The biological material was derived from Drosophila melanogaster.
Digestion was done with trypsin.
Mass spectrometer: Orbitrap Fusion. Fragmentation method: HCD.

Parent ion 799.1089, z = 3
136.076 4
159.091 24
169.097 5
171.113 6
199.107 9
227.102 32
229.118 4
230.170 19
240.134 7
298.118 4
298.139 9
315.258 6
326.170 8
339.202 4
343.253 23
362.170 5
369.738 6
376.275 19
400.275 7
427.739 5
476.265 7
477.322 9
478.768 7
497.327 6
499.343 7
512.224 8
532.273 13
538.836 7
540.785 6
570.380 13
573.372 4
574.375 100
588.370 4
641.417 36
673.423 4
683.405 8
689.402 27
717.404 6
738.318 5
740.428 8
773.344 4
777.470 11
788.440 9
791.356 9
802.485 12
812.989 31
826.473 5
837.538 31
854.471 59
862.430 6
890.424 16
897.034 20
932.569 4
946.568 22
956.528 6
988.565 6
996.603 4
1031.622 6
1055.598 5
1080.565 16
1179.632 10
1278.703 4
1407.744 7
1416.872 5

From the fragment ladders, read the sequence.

A neutral mass of 2394.305 Da follows from the precursor at m/z 799.1089 with charge 3+.

y ions in order from the C-terminus, measured from water plus a proton (19.018):
y1 376.275: +357.257 = K(+229.16)
y2 477.322: +101.047 = T
y3 574.375: +97.053 = P
y4 689.402: +115.027 = D
y5 802.485: +113.083 = L/I
y6 988.565: +186.080 = W
Step from the last y ion to MH+: 1406.75 = an unread stretch

b series, read from the N-terminus, beginning at a proton (1.007):
b1 343.253: +342.246 = L/I with the terminal +229.16
b3 497.327: +154.074 = a gap, perhaps G + P
b4 683.405: +186.078 = W
b5 740.428: +57.023 = G
b6 854.471: +114.043 = N
b8 1080.565: +226.094 = a gap, perhaps E + P
b9 1179.632: +99.067 = V
b10 1278.703: +99.071 = V
b11 1407.744: +129.041 = E

Reading, N- to C-terminus: [TMT6plex]-L[154.074 Da]WGN[226.094 Da]VVEWLDPTK[TMT6plex] (unresolved stretches are given as masses). Any L could be I.

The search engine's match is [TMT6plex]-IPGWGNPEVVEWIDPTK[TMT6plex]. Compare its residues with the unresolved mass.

154.074: PG, 154.074 by calculation
226.094: PE, 226.095 by calculation
Total: 2394.299 Da calculated, 2394.305 Da from the precursor.

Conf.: 99%
Peaks accounted for: 376.275 [y1+], 477.322 [y2+], 574.375 [y3+], 689.402 [y4+], 802.485 [y5+], 988.565 [y6+], 343.253 [b1+], 497.327 [b3+], 683.405 [b4+], 740.428 [b5+], 854.471 [b6+], 1080.565 [b8+], 1179.632 [b9+], 1278.703 [b10+], 1407.744 [b11+], 315.258 [a1+], 826.473 [a6+], 171.113 [int(PT-CO)], 199.107 [int(PT)], 227.102 [int(PE)], 229.118 [int(EV)], 326.170 [int(PEV)], 512.224 [int(PGWGN)], 159.091 [imm. W], 230.170 [whole tag]